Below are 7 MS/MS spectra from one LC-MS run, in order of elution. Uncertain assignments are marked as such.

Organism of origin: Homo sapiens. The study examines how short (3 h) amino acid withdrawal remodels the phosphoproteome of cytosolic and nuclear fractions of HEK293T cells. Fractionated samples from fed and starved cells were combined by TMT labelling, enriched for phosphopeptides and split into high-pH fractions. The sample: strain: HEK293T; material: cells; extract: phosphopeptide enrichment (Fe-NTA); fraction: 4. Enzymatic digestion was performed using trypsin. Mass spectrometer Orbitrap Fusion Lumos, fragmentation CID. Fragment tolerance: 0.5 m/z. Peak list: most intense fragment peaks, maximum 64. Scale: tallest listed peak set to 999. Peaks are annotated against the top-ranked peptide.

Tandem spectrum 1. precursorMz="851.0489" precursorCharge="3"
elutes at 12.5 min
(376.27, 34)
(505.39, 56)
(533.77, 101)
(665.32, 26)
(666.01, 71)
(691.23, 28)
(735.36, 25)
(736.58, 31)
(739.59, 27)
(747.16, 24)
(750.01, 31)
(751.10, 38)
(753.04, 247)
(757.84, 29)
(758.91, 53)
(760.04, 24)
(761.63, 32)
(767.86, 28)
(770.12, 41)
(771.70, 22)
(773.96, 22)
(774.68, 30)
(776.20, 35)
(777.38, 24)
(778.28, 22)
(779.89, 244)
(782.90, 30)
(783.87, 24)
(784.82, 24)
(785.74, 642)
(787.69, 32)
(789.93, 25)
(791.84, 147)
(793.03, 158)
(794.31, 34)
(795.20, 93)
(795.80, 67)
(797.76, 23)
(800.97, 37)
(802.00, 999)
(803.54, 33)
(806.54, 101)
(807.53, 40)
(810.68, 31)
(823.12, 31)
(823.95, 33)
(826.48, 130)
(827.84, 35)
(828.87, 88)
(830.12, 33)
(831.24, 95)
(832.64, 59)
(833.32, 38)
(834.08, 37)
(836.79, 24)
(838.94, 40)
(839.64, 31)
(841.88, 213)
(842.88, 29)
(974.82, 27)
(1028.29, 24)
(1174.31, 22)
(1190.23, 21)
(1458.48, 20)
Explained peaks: no ion series assigned
Candidate: unknown

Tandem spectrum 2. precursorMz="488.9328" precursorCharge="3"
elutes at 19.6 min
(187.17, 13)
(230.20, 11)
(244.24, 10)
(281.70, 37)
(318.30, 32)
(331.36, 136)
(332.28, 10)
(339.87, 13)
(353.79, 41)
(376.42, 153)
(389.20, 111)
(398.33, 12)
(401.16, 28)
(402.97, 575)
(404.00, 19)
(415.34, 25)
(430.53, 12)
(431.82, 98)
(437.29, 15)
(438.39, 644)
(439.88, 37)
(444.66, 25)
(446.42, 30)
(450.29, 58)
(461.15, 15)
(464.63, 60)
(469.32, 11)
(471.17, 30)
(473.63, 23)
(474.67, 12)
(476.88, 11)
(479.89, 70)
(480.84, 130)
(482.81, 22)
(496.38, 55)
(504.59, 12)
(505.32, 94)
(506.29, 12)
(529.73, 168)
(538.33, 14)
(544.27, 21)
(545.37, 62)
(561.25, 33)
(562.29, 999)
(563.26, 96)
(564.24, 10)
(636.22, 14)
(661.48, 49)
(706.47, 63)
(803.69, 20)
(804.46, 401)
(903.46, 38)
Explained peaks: no ion series assigned
Candidate: unknown

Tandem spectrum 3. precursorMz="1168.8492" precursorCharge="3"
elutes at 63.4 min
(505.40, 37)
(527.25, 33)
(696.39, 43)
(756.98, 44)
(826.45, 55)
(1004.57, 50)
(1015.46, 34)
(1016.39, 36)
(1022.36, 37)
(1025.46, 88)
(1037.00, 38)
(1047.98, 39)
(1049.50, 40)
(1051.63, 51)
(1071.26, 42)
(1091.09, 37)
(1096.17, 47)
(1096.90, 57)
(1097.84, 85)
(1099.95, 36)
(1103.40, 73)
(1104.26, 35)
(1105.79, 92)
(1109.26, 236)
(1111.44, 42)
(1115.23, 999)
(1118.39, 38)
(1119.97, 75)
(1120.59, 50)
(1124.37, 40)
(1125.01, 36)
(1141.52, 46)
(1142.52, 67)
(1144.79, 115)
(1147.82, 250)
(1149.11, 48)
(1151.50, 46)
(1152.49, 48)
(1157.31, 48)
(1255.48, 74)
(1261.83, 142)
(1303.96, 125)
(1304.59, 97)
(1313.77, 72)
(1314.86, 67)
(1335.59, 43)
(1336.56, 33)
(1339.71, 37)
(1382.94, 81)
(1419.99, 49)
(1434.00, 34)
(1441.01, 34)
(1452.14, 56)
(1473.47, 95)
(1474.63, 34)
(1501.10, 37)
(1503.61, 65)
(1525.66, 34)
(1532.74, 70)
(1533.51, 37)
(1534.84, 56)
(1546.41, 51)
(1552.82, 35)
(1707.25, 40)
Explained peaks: no ion series assigned
Candidate: unknown

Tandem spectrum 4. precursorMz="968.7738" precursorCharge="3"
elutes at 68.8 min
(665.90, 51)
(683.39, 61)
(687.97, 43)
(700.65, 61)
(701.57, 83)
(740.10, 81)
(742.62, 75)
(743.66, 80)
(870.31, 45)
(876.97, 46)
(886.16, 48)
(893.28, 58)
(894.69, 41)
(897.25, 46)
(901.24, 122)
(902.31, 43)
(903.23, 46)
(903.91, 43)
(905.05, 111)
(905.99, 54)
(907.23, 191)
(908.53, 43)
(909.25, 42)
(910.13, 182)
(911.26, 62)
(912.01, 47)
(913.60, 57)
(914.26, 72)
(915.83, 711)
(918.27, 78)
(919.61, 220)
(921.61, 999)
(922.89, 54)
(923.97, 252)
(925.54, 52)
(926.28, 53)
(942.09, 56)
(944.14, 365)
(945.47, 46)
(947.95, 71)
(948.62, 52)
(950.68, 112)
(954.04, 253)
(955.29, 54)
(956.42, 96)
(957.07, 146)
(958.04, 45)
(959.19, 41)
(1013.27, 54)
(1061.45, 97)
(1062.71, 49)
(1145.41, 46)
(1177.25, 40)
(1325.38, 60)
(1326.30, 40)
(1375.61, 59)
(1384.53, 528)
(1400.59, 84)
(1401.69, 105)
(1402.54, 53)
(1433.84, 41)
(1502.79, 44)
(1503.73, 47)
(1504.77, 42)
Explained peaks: no ion series assigned
Candidate: not identified

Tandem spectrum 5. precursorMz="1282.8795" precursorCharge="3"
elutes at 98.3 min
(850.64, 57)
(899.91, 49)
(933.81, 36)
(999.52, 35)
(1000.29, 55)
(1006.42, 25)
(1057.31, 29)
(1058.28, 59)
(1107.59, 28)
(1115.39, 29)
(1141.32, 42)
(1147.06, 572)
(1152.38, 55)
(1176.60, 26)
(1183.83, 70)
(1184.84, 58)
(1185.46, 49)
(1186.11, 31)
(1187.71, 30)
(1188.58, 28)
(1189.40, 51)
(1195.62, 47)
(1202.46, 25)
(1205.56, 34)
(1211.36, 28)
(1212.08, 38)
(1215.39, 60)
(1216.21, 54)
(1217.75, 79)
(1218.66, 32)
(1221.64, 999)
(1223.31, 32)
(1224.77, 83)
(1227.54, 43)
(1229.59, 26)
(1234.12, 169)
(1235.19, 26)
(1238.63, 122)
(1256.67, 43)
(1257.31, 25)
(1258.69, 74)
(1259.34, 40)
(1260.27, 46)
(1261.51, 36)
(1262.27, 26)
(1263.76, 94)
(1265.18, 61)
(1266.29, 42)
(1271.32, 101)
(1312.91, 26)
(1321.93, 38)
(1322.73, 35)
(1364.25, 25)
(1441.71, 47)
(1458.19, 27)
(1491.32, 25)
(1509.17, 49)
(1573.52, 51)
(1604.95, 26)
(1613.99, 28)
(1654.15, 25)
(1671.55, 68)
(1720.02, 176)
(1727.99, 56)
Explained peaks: no ion series assigned
Candidate: none found

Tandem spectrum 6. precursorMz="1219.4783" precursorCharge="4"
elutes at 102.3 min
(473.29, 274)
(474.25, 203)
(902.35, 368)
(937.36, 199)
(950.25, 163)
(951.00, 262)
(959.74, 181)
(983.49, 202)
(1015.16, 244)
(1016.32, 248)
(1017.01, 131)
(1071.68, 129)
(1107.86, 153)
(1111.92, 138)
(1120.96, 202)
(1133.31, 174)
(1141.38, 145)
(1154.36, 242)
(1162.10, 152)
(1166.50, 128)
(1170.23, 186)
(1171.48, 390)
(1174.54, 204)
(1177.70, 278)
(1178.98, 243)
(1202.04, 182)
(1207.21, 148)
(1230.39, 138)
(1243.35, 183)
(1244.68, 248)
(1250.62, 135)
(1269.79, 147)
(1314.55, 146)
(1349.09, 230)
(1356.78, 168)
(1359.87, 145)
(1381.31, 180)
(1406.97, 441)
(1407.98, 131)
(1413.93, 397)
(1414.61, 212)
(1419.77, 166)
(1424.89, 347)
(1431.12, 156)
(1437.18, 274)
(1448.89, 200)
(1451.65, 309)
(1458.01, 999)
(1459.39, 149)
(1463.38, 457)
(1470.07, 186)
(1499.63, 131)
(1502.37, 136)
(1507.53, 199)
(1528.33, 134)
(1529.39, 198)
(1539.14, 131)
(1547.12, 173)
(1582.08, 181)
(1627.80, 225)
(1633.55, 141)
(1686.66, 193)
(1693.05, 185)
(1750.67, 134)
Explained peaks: no ion series assigned
Candidate: none found

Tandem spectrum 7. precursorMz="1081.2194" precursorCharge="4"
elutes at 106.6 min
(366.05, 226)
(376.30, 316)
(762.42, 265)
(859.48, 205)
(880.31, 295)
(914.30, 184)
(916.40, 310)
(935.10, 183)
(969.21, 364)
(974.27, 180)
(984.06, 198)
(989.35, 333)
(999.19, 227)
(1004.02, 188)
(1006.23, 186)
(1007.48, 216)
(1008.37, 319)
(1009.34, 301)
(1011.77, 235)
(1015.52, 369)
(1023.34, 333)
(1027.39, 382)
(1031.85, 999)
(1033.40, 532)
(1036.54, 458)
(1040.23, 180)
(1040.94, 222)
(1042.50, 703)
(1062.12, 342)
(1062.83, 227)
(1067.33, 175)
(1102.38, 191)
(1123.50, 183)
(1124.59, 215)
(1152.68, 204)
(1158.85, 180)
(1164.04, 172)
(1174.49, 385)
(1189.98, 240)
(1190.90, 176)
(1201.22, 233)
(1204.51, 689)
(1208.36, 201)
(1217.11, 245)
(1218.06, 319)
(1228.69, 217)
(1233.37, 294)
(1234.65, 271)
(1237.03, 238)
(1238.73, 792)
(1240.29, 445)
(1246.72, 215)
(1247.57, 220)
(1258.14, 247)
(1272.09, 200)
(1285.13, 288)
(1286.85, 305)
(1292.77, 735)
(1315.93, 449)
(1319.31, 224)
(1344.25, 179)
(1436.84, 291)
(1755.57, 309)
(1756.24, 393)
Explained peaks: no ion series assigned
Candidate: unknown